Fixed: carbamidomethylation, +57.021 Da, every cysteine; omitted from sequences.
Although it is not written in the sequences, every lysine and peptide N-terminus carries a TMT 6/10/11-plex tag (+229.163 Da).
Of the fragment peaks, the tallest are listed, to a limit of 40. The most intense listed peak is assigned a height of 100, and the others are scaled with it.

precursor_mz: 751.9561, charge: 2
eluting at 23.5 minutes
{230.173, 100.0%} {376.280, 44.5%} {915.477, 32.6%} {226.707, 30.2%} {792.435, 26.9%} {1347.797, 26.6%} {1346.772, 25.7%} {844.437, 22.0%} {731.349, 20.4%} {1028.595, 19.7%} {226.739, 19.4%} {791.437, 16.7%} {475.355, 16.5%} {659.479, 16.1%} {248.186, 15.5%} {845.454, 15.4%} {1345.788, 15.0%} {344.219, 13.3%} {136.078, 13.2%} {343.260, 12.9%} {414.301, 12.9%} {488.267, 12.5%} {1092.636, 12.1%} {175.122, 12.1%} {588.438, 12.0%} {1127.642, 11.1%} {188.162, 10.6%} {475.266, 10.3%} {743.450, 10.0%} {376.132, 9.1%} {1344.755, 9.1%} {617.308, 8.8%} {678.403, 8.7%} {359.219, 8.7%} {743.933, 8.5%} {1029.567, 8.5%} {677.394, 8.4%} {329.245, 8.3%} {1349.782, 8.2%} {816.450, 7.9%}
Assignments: 376.280: y1 | 475.355: y2 | 588.438: y3 | 659.479: y4 | 359.219: b1 | 488.267: b2 | 617.308: b3 | 731.349: b4 | 844.437: b5 | 915.477: b6 | 1127.642: b8 | 816.450: a5 | 743.450: prec-NH3++ | 230.173: tag ion | 845.454: b5 iso1
Call: EEENLALVK
Assignment confidence: firm
PTMs: only the fixed ones
Formula: C61[13C]8H117N13[15N]2O21
Mass error: +14.6 ppm
Residues whose order the peaks leave open: none

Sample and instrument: Taxon: Arabidopsis thaliana. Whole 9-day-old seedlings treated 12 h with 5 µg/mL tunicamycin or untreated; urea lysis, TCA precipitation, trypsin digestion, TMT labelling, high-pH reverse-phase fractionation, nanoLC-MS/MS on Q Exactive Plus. Sample details: material: whole seedlings. Proteins were cut into peptides with trypsin. Fragmentation technique: HCD.